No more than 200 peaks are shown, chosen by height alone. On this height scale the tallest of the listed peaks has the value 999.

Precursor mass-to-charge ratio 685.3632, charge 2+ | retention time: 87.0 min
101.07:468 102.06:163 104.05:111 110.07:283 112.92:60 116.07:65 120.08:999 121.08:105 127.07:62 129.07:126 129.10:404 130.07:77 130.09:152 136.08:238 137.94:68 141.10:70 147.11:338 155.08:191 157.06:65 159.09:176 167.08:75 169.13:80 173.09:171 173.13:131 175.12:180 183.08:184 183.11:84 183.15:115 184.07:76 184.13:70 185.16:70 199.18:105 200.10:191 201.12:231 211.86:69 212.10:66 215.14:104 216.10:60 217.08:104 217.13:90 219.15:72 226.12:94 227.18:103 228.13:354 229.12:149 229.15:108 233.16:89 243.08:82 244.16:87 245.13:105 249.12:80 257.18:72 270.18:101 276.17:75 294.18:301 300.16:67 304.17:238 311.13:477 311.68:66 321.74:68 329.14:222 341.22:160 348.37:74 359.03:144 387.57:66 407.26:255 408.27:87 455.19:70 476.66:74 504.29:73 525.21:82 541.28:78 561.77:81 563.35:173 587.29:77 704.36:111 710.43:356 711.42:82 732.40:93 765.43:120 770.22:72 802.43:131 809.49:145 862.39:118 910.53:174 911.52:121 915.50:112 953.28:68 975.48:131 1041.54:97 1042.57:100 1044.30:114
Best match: EAQMTVFGVLFK
Est. probability: 99%
Alternative assignments: n/a
Molecular formula: C64H100N14O17S
Calculated mass: 1368.7112 Da
Precursor mass error: +0.5 ppm
Share of listed intensity explained: 43%
Cleavages seen: 8 of 11
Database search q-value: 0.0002
Residues the ladder does not order: E1-Q3, G8-V9
Assigned peaks: [(147.11, "y1"), (294.18, "y2"), (407.26, "y3"), (563.35, "y5"), (710.43, "y6"), (809.49, "y7"), (910.53, "y8"), (329.14, "b3"), (129.10, "y1-H2O"), (130.09, "y1-NH3"), (276.17, "y2-H2O"), (183.08, "b2-H2O"), (311.13, "b3-H2O"), (102.06, "a1"), (173.09, "a2"), (270.18, "internal GVL"), (304.17, "internal VFG"), (101.07, "Q immonium"), (104.05, "M immonium"), (120.08, "F immonium"), (121.08, "F immonium iso1"), (408.27, "y3 iso1")]

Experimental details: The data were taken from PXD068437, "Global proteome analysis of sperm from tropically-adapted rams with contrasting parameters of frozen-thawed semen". Organism: Ovis aries. Recorded for this sample: strain: hair sheep. Digest: trypsin. Instrument: Q Exactive Plus.